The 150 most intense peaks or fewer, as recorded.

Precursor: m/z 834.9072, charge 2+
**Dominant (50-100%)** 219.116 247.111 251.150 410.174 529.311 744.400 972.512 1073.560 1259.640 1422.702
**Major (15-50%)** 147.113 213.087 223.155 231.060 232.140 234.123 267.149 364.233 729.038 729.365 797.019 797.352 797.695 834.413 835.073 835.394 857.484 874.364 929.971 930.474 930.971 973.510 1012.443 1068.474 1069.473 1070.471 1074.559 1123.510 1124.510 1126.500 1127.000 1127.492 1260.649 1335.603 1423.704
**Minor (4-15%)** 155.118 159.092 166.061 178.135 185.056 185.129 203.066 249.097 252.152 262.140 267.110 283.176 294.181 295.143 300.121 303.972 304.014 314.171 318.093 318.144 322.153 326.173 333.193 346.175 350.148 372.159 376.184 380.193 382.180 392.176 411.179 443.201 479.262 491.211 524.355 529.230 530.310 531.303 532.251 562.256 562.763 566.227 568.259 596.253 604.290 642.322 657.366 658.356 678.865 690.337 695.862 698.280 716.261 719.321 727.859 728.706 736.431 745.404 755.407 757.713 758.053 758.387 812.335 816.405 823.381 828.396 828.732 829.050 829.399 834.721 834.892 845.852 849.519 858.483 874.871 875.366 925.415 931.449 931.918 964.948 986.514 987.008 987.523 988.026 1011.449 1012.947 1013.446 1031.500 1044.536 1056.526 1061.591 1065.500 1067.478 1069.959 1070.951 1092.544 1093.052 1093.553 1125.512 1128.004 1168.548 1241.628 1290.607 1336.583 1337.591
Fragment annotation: 232.140 y2, 529.311 y5, 657.366 y6, 744.400 y7, 857.484 y8, 972.512 y9, 1073.560 y10, 1259.640 y11, 1422.702 y12, 247.111 b2, 410.174 b3, 596.253 b4, 812.335 b6, 925.415 b7, 1012.443 b8, 1056.526 y10-NH3, 1241.628 y11-H2O, 346.175 b3-CH4SO, 219.116 a2, 382.180 a3, 568.259 a4, 322.153 internal-YW-CO, 350.148 internal-YW, 566.227 internal-YWTD, 159.092 imm W, 411.179 b3 13C, 530.310 y5 13C, 745.404 y7 13C, 858.483 y8 13C, 973.510 y9 13C, 1013.446 b8 13C, 1074.559 y10 13C, 1260.649 y11 13C, 1423.704 y12 13C
Best match: M(ox)VYWTDISQPSIGR
Confidence in the match: confident
Close rivals: none
Modifications: oxidation on M1
Mass error: +1.3 ppm
Backbone bonds with an ion: 9 of 13
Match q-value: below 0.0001
Species: Bos taurus
Precursor neutral mass: 1667.800 Da
Residues the ladder does not order: M1-V2, P10-I12, G13-R14

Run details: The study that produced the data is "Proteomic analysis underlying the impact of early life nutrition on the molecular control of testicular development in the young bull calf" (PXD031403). Taxon: Bos taurus. Recorded for this sample: material: testes parenchyma. Enzyme used for proteolysis: trypsin. Peptides were fragmented with HCD and the spectra were recorded on Q Exactive.